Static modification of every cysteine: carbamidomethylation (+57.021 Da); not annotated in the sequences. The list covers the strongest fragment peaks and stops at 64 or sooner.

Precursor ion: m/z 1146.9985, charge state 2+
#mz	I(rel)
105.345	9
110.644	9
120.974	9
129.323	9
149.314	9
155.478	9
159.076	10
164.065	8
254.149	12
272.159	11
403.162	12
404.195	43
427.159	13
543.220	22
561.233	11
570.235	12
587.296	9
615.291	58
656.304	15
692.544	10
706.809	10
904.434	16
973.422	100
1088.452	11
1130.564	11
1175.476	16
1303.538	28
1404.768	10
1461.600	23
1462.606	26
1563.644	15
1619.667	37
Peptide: GTLCELGTGTGASDPCTPNPCK
Match probability: 0.99
Modified residues: only the fixed ones
Formula: C91H149N27O36S3
Monoisotopic mass: 2291.9821 Da
Precursor mass error: +0.2 ppm
Share of listed intensity explained: 74%
Backbone bonds with an ion: 11 of 21
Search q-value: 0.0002
Precursor neutral mass: 2291.982 Da
Order taken from the database: G1-T2, C4-E5, G7-T8, G9-T10, G11-A12, P15-T17, P18-N19, P20-K22
Ions assigned: 159.076: b2, 254.149: b3-H2O, 272.159: b3, 403.162: int LCE, 404.195: y3, 543.220: b5-H2O, 561.233: b5, 570.235: int PCTPN, 615.291: y5, 656.304: b6-H2O, 973.422: y8, 1088.452: y9, 1175.476: y10, 1303.538: y12, 1461.600: y14, 1462.606: y14 isotope, 1619.667: y16

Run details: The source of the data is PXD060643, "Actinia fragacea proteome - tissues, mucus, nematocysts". Derived from Actinia fragacea. The digest was prepared with trypsin. Which instrument? Q Exactive HF.